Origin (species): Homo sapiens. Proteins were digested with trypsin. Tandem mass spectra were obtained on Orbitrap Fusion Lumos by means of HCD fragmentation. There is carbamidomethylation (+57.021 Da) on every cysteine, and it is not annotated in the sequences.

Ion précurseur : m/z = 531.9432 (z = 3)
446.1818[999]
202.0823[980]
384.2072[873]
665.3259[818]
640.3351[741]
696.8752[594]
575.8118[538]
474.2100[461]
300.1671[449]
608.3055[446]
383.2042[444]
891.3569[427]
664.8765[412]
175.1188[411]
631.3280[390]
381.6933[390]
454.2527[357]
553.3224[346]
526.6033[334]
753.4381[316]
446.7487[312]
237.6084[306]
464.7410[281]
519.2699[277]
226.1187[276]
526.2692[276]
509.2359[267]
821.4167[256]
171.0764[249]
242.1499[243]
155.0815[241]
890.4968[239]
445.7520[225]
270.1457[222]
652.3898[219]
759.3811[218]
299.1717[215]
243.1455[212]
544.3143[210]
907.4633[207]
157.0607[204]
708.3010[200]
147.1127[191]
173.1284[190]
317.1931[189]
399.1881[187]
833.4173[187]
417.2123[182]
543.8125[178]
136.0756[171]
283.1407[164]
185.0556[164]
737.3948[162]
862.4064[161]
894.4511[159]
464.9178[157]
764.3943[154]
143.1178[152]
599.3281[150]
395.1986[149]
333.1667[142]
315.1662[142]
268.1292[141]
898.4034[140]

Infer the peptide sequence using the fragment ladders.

The precursor ion at m/z 531.9432 carries charge 3+, so its neutral mass is 1592.808 Da.

The y series goes from the C-terminus, and its starting value is water plus a proton (19.018):
y1 175.1188: +156.1010 = R
y3 317.1931: +142.0743 = a gap consistent with A + A
y4 454.2527: +137.0596 = H
y5 553.3224: +99.0697 = V
y6 652.3898: +99.0674 = V
y7 753.4381: +101.0483 = T
y8 890.4968: +137.0587 = H
Mass difference, last y ion to MH+: 703.32 = a gap that this step does not resolve

b series from the N-terminal end, starting value H+ (1.007):
b2 202.0823: +201.0750 = tentatively N + S, order unknown
b3 315.1662: +113.0839 = L/I

Given the precursor mass, the b ion at 315.1662 and the y ion at 890.4968 break bonds that are 389.16 apart: a gap that this step does not resolve

Combined: [201.0750]L[389.16]HTVVH[142.0743]R. These steps give only the mass of each gap. L = Leu or Ile.

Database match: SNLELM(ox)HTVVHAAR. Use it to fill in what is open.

201.0750: SN, 201.075 by calculation
389.16: ELM(ox), 389.162 by calculation
142.0743: AA, 142.074 by calculation
The whole peptide comes to 1592.809 Da, against 1592.808 measured.

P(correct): 0.99
Labelled peaks: y(1) 175.1188, b(2)-NH3 185.0556, b(2) 202.0823, y(3)-NH3 300.1671, b(3) 315.1662, y(3) 317.1931, y(8)^2+ 445.7520, y(4) 454.2527, y(12)^3+ 464.9178, y(9)^2+ 519.2699, precursor-NH3^3+ 526.2692, precursor-NH3^3+ isotope 526.6033, y(10)-CH4SO^2+ 543.8125, y(10)-CH4SO^2+ isotope 544.3143, y(5) 553.3224, y(10)^2+ 575.8118, y(11)-H2O^2+ 631.3280, y(11)^2+ 640.3351, y(6) 652.3898, y(12)-CH4SO^2+ 664.8765, y(12)^2+ 696.8752, y(7) 753.4381, y(8) 890.4968